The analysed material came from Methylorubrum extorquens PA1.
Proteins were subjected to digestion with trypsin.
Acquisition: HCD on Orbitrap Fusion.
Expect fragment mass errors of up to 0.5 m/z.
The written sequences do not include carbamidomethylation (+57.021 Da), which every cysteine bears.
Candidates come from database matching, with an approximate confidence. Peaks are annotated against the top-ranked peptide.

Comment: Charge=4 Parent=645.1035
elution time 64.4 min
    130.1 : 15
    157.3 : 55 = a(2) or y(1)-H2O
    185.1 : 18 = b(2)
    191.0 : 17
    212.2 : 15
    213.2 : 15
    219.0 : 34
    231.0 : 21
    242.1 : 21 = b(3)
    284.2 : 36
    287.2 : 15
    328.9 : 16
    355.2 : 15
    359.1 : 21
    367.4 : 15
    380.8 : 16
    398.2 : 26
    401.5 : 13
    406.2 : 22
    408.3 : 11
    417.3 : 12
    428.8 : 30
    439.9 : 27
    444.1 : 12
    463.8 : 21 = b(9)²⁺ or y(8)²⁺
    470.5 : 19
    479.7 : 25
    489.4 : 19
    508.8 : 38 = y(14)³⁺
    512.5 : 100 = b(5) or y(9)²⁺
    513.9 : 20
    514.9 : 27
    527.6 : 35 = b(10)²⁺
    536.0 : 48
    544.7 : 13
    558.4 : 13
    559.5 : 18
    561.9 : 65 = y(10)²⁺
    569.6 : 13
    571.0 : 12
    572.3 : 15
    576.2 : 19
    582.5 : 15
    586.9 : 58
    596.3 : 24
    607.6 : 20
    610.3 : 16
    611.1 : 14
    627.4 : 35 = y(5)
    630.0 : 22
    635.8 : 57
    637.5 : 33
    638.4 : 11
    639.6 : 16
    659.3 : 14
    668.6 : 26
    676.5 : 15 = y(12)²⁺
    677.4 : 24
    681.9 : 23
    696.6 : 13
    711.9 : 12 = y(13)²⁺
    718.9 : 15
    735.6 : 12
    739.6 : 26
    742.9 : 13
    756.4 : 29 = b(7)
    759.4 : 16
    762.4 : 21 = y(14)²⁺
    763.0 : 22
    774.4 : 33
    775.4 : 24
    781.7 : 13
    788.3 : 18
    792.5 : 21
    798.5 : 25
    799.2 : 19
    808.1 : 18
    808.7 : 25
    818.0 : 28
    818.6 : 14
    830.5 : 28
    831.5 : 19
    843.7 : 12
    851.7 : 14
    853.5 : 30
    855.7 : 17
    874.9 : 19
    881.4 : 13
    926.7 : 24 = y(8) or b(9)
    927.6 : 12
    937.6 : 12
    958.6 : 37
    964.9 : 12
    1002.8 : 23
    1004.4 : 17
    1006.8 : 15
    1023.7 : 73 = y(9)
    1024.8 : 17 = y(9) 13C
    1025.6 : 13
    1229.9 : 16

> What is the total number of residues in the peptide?
Residue count: 24.

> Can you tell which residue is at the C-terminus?
The residue is arginine (R).

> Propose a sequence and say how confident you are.
ALGNRPFVAQTANDVPDALKNLPR
Confidence: 99%

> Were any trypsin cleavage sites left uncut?
Yes, 1; the enzyme did not cut after K20.

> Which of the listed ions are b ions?
b2, b3, b7 and b10.

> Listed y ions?
y5, y9, y10, y12, y13 and y14.